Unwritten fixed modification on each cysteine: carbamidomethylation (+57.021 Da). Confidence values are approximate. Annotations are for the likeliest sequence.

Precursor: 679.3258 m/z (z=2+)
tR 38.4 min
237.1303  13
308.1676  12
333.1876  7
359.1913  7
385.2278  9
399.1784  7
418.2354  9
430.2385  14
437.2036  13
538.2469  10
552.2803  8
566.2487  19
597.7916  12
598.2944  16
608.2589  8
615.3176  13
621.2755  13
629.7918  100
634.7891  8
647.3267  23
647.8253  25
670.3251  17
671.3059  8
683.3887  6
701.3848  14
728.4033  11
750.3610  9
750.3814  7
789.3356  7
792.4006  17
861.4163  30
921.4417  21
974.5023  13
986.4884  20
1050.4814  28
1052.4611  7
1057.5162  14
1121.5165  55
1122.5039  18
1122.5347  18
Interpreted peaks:
ion	m/z
y10++	629.7918
y9+	1121.5165
y8+	1050.4814
precursor-CH4SO++ iso1	647.8253
precursor-CH4SO++	647.3267
y7+	921.4417
y8-CH4SO+	986.4884
b5+	566.2487
y6+	792.4006
precursor-H2O++	670.3251
y10-CH4SO++ iso1	598.2944
y9-CH4SO+	1057.5162
b4+	437.2036
b2+	237.1303
y5-CH4SO+	615.3176
y10-NH3++	621.2755
b3+	308.1676
y10-CH4SO++	597.7916
y6-CH4SO+	728.4033
y2+	333.1876
b7+	750.3814
Proposed peptides:
  VHAEELAQM[+15.9949]WK (secure, 99%)
Modified residues: oxidation on M9
Chemical formula: C60H92N16O18S
Theoretical neutral mass: 1356.6496 Da
Backbone bonds with an ion: 7 of 10
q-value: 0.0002
Stretches of unproven order: L6-A7, Q8-M9, W10-K11

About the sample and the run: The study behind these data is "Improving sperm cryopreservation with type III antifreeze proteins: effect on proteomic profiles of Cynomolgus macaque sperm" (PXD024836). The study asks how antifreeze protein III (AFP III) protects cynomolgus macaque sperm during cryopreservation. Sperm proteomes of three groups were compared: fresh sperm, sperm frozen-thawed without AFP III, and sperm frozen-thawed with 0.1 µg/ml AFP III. Recorded for this sample: organism: Macaca fascicularis; material: sperm. Enzyme used for proteolysis: trypsin. Measurements were performed with timsTOF Pro as the instrument.